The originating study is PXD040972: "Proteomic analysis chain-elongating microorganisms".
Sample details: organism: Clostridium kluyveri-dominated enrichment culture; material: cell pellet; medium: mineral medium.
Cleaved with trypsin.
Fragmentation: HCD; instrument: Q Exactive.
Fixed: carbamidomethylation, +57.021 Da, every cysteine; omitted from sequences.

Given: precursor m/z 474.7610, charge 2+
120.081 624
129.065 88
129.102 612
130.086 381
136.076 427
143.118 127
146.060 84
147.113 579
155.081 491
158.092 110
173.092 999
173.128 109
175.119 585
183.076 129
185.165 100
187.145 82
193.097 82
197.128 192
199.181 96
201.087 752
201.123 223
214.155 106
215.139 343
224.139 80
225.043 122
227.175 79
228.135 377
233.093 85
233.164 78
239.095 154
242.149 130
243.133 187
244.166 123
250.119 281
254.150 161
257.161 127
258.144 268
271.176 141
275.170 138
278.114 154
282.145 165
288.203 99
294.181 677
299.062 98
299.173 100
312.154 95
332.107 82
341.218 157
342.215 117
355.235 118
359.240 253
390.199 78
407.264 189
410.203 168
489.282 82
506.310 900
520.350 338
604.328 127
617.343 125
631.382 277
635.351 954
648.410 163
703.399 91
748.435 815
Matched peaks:
* 120.081 = F immonium
* 158.092 = y(1)-NH3
* 173.092 = a(2)
* 175.119 = y(1)
* 183.076 = b(2)-H2O
* 201.087 = b(2)
* 215.139 = internal EI-CO
* 243.133 = internal EI
* 271.176 = y(2)-NH3
* 288.203 = y(2)
* 342.215 = y(3)-NH3
* 359.240 = y(3)
* 390.199 = internal IEF
* 489.282 = y(4)-NH3
* 506.310 = y(4)
* 617.343 = y(5)-H2O
* 635.351 = y(5)
* 748.435 = y(6)
Shortlist:
  AEIEFALR, 0.99
Molecular formula: C43H69N11O13
Error: -0.2 ppm
Share of listed intensity explained: 45%
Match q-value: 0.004
Order taken from the database: A1-E2